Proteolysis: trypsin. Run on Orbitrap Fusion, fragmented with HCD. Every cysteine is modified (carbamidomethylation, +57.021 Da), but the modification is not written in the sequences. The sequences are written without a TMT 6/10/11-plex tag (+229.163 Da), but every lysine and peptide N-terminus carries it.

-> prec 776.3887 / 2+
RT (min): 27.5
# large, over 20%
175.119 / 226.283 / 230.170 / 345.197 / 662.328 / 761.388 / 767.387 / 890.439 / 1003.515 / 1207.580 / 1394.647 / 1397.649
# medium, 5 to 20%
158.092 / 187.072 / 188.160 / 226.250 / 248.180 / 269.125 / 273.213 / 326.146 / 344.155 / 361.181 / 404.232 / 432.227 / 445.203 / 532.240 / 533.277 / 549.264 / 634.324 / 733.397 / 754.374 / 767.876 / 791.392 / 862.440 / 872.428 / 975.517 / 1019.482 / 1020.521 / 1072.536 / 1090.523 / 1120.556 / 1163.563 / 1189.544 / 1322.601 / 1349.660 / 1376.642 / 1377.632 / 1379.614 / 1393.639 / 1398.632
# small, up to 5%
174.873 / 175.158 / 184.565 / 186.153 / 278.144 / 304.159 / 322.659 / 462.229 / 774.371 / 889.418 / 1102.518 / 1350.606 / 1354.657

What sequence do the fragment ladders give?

Precursor record: m/z 776.3887 | charge 2+ | neutral mass 1550.763 Da.

Take water plus a proton (19.018) as the start and read the y series from the C-terminus:
y1 175.119: +156.101 = R
y2 304.159: +129.040 = E
y3 361.181: +57.022 = G
y4 462.229: +101.048 = T
y5 549.264: +87.035 = S
y7 791.392: +242.128 = a gap that may be E + L/I (this step gives no order)
y? 1120.556: +329.164 = an unassigned stretch
y? 1207.580: +87.024 = S
Taking the last y ion from MH+ leaves 344.19 = D with the terminal +229.16

In the b series, reading runs from the N-terminus and begins at a proton (1.007):
b1 345.197: +344.190 = D with the terminal +229.16
b2 432.227: +87.030 = S
b3 533.277: +101.050 = T
b4 662.328: +129.051 = E
b5 761.388: +99.060 = V
b6 890.439: +129.051 = E
b7 1003.515: +113.076 = L/I

Spectrum assigned to DSTEVEISTGER (calc. 1550.763 Da). The steps do not tell L from I, so the letters chosen there are not shown by the ladders.

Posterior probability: 99%
Fragment ions: 158.092 y1-NH3; 175.119 y1; 187.072 internal-GE; 230.170 whole tag; 304.159 y2; 344.155 y3-NH3; 345.197 b1; 361.181 y3; 404.232 a2; 432.227 b2; 445.203 y4-NH3; 462.229 y4; 532.240 y5-NH3; 533.277 b3; 549.264 y5; 634.324 a4; 662.328 b4; 733.397 a5; 761.388 b5; 767.387 precursor-H2O^2+; 767.876 precursor-NH3^2+; 774.371 y7-NH3; 791.392 y7; 862.440 a6; 872.428 b6-H2O; 890.439 b6; 975.517 a7; 1003.515 b7; 1019.482 y9; 1072.536 b8-H2O; 1102.518 y10-H2O; 1120.556 y10; 1207.580 y11; 1349.660 a11; 1377.632 b11